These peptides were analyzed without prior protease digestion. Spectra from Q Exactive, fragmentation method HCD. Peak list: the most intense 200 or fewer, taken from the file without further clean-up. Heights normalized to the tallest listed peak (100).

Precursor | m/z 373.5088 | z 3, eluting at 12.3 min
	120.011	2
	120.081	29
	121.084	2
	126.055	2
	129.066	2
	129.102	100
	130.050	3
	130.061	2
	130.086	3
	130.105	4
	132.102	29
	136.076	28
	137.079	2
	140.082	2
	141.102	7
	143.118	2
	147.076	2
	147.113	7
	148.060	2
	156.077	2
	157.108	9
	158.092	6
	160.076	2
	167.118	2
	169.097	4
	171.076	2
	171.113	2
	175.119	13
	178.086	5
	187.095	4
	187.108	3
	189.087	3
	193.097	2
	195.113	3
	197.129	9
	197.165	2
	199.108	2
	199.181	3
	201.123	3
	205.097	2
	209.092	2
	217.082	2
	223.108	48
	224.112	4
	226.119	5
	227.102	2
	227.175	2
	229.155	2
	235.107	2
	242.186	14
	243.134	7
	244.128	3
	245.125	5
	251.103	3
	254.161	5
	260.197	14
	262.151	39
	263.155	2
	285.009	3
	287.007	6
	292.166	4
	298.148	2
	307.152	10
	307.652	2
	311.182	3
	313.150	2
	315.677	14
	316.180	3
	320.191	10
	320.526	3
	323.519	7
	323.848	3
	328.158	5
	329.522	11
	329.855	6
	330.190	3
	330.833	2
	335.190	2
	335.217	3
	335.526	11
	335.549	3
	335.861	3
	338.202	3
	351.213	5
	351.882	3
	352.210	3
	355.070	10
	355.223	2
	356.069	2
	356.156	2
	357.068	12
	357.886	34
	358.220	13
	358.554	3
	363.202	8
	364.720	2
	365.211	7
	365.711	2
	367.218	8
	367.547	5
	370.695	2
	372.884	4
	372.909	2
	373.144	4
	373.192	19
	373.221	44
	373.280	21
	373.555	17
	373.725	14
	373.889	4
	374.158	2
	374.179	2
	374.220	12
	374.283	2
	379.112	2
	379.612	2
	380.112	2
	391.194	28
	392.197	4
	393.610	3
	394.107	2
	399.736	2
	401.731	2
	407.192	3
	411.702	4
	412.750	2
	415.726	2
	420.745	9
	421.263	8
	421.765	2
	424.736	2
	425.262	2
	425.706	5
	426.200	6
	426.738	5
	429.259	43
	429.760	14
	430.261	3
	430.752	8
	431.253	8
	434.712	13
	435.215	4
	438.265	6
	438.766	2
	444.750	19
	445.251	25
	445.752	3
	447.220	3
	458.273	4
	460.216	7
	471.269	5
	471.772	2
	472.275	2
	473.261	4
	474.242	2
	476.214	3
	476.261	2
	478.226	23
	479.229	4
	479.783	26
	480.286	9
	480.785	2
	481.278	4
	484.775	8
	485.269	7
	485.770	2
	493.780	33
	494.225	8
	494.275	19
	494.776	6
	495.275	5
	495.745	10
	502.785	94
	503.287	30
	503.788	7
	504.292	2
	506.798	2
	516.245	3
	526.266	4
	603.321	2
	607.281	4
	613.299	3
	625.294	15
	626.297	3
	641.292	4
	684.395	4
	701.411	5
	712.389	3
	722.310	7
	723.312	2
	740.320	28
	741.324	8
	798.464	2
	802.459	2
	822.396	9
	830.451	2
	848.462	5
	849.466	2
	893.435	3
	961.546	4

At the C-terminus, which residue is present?
Arginine (R)

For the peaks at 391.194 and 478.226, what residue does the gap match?
The spacing of 87.032 matches serine (S), whose residue mass is 87.032.

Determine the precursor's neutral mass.
Subtract 1.00728 from the m/z and multiply the result by 3: 1117.505 Da.

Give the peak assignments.
imm F at 120.081, imm F 13C at 121.084, imm Y at 136.076, imm Y 13C at 137.079, y1-H2O at 157.108, y1-NH3 at 158.092, y1 at 175.119, y3-H2O 2+ at 187.095, a2 at 223.108, a2 13C at 224.112, y2-NH3 at 245.125, b2 at 251.103, y2 at 262.151, y2 13C at 263.155, y5 2+ at 313.150, b6-NH3 2+ at 356.156, y3 at 391.194, y3 13C at 392.197, int. YKD at 407.192, y7-H2O 2+ at 425.706, y7-NH3 2+ at 426.200, y7 2+ at 434.712, y7 2+ 13C at 435.215, y4-H2O at 460.216, b4-H2O at 476.214, y4 at 478.226, y4 13C at 479.229, b4 at 494.225, y8 2+ at 516.245, y5-H2O at 607.281, a5 at 613.299, y5 at 625.294, y5 13C at 626.297, b5 at 641.292, y6-H2O at 722.310, y6-H2O 13C at 723.312, y6 at 740.320, y6 13C at 741.324

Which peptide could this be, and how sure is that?
SYKDFSESR
Probability: 99%

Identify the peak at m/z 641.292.
You are looking at b5 at m/z 641.292, which corresponds to the first 5 residues (SYKDF), charge 1+.

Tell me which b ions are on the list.
b2, b4 and b5.